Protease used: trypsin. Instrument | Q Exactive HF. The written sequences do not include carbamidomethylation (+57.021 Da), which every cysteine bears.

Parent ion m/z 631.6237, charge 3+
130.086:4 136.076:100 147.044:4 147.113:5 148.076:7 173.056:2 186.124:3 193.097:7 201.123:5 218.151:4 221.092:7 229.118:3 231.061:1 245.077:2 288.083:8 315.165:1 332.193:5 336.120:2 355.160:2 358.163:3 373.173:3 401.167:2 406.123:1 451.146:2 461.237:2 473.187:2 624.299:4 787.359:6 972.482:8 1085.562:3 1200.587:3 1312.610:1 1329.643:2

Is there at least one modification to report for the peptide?
No, none.

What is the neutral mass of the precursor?
By the relation M = (m/z − 1.00728) × 3, M is 1891.849 Da.

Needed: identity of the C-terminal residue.
Lysine, K.

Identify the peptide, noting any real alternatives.
#1 YGDDIEDLGKYYENAK 0.99

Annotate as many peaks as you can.
y1+: 147.113
y2+: 218.151
y3+: 332.193
y4+: 461.237
y5+: 624.299
y6+: 787.359
y8+: 972.482
y9+: 1085.562
y10+: 1200.587
y11+: 1329.643
b2+: 221.092
b3+: 336.120
b4+: 451.146
y1-NH3+: 130.086
y2-NH3+: 201.123
y3-NH3+: 315.165
y11-NH3+: 1312.610
a2+: 193.097
internal GD: 173.056
internal GK: 186.124
internal DI: 229.118
internal DD: 231.061
internal ED: 245.077
internal GDD: 288.083
internal DIE: 358.163
internal GDDI: 401.167
internal DDIE: 473.187
immonium Y: 136.076

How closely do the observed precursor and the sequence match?
Using the theoretical m/z of 631.6231, one obtains an error of +0.9 ppm.

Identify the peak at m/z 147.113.
What appears at m/z 147.113 is y1+, namely the last residue (K), charge 1+.

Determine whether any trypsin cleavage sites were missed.
The enzyme failed to cut after K10, giving a count of 1.

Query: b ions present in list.
b2, b3 and b4.